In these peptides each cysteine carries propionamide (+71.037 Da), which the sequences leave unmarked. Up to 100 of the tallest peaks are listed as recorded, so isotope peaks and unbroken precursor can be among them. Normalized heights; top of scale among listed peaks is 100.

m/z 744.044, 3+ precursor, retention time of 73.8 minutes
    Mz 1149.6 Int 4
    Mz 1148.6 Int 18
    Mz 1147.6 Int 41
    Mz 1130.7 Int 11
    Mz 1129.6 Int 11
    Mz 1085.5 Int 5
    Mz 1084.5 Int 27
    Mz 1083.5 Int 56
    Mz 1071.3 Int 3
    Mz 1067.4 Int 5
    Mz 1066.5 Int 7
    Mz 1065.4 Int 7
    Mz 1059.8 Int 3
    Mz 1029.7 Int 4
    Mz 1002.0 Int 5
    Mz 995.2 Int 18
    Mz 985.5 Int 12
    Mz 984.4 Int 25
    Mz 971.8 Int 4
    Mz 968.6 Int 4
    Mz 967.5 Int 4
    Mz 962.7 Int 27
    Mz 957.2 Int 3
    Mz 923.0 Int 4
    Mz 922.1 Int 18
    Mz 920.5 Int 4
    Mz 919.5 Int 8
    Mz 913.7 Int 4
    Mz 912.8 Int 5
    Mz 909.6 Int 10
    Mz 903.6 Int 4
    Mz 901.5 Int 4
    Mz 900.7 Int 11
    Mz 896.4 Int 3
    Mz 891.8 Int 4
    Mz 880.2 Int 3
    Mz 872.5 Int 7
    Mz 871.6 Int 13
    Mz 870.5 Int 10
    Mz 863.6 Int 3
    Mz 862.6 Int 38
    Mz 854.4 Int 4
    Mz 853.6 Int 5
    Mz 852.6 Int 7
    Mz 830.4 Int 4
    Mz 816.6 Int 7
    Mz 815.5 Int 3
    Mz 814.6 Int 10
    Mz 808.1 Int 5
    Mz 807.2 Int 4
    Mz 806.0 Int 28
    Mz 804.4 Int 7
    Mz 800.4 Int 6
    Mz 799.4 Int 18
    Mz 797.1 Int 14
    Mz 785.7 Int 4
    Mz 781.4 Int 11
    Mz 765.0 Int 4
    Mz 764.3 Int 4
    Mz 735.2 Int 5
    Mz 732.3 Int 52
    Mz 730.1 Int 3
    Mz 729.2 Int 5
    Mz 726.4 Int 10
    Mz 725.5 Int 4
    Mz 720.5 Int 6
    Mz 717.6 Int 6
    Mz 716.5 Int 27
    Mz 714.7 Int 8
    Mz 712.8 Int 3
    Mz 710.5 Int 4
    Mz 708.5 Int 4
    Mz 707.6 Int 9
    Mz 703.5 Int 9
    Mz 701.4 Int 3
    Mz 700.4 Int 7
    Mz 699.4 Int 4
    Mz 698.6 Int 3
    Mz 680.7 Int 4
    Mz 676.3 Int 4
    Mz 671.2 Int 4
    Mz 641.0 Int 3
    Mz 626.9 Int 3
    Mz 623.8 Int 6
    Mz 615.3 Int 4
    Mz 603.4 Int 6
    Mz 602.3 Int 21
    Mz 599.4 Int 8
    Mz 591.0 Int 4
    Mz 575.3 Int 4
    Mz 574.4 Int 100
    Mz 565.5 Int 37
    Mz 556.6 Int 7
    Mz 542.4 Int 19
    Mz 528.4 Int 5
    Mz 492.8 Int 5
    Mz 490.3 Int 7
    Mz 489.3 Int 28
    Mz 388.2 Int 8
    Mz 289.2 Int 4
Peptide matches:
1. DPSLWTVANVPMDTTLTVNR: 99%
PTMs: none
Elemental formula: C97H156N26O32S
Calculated monoisotopic mass: 2229.1100 Da
Share of listed intensity explained: 64%
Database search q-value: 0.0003
Order not fixed by the main ion series: D1-L4, P11-M12, N19-R20
Peaks accounted for: y2+ at 289.2 | y3+ at 388.2 | y4+ at 489.3 | y4+ 13C at 490.3 | b10++ at 542.4 | y10-H2O++ at 565.5 | y10++ at 574.4 | b5+ at 599.4 | y5+ at 602.3 | y5+ 13C at 603.4 | y11++ at 623.8 | b6+ at 700.4 | b6+ 13C at 701.4 | y6+ at 703.5 | y13++ at 716.5 | b7-H2O+ at 781.4 | b7+ at 799.4 | b7+ 13C at 800.4 | y7+ at 804.4 | b15-H2O++ at 806.0 | b16-H2O++ at 862.6 | b8+ at 870.5 | b16++ at 871.6 | y16-H2O++ at 900.7 | y16++ at 909.6 | y8+ at 919.5 | y8+ 13C at 920.5 | b17++ at 922.1 | b18-H2O++ at 962.7 | b9+ at 984.4 | b9+ 13C at 985.5 | b10+ at 1083.5 | b10+ 13C at 1084.5 | y10-H2O+ at 1129.6 | y10+ at 1147.6 | y10+ 13C at 1148.6

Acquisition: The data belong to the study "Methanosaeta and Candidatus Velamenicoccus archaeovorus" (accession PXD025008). Sample details: run type: fraction series; organism: Methanosaeta and Candidatus Velamenicoccus archaeovorus (enrichment culture); material: cells; medium: methanogenic medium with limonene as carbon source; fraction: gel slice 02. The digestion used trypsin. Instrument and fragmentation method: LTQ Orbitrap Velos, CID. Fragment tolerance: 0.5 m/z.